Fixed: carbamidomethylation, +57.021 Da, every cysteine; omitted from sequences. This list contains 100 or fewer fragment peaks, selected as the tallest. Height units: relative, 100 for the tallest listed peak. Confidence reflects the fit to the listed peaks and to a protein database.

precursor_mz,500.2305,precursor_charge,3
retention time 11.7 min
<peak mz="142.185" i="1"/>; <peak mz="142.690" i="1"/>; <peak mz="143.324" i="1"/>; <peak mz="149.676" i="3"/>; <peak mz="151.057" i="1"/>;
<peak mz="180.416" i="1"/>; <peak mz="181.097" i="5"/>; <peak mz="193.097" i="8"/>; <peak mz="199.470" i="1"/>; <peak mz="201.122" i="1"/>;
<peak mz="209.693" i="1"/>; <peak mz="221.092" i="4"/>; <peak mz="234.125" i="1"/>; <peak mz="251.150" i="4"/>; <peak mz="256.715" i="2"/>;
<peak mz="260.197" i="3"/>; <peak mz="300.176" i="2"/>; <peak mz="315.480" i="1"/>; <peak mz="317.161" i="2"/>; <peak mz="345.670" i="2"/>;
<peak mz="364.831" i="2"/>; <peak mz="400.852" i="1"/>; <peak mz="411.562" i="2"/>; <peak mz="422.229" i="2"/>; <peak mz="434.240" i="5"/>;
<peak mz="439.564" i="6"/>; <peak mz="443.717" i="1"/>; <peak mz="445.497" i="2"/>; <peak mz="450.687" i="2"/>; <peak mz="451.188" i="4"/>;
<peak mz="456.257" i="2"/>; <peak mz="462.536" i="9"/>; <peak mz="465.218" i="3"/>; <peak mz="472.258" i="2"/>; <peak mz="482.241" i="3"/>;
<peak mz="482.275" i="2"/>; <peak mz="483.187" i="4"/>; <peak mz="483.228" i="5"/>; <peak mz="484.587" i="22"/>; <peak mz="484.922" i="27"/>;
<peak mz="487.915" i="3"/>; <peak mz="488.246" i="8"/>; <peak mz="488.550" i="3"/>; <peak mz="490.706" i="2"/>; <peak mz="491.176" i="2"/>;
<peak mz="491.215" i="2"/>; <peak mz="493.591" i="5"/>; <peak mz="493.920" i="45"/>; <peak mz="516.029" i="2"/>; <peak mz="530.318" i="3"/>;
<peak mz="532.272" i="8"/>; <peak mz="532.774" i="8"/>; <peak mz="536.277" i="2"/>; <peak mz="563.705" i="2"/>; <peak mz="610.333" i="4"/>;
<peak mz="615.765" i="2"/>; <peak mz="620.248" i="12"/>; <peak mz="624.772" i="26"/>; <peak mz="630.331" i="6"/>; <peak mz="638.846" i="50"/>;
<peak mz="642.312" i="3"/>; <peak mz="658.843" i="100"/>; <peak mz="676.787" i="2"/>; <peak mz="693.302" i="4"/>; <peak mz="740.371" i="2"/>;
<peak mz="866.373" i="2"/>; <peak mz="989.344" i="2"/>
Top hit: IHASSHGCMEELK [fairly confident]
Mods: only the fixed ones; Formula: C61H99N19O21S2; Calculated mass: 1497.6704 Da; Precursor error: -0.5 ppm; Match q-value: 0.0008; Precursor neutral mass: 1497.670 Da; Order not fixed by the main ion series: A3-H6, C8-E11
Ions assigned:
260.197	y2
866.373	y7
624.772	y11^2+
693.302	y12^2+
462.536	y12^3+
251.150	b2
317.161	b6^2+
345.670	b7^2+
620.248	b11^2+
676.787	b12^2+
615.765	y11-H2O^2+

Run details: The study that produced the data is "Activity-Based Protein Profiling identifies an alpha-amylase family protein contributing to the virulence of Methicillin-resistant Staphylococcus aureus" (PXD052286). Source organism: Staphylococcus aureus. Sample conditions: strain: USA300 JE2; material: cells; medium: tryptic soy agar with 100 mM MgCl2; time: 24 h growth; extract: streptavidin enrichment of probe-labelled proteins. Protein cleavage by trypsin. Fragmentation by CID; spectra measured on LTQ Orbitrap.